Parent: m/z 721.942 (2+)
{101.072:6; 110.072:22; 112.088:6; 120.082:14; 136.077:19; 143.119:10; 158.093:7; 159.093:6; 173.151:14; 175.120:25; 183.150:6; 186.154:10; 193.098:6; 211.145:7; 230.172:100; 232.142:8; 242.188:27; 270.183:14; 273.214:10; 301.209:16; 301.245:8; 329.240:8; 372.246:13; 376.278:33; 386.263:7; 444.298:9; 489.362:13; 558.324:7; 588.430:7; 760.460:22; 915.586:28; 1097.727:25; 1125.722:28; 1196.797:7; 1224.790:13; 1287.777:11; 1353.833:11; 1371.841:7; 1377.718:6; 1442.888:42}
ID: (tmt)-AAWK(tmt)PIVEA (confidence 0.99)
Modified residues: a TMT 6/10/11-plex tag on the N-terminus and a TMT 6/10/11-plex tag on K4
Explained intensity: 48%
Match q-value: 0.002
Organism: Cupriavidus necator
Observed mass: 1441.869 Da
Termini: one end was not made by the enzyme
Residues whose order the peaks leave open: P5-I6
Matched peaks: imm(W) 159.093; whole tag 230.172; a1 273.214; b1 301.209; b2 372.246; b3 558.324; b4 915.586; a6 1097.727; b6 1125.722; a7 1196.797; b7 1224.790; b8 1353.833; precursor 1442.888

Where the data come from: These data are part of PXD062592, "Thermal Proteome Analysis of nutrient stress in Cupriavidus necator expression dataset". Organism of origin: Cupriavidus necator H16. Experimental condition: strain: H16; material: cells. The protease here was trypsin. Recorded on Q Exactive. Fragments with a clear isotope pattern were recalculated as singly charged ions.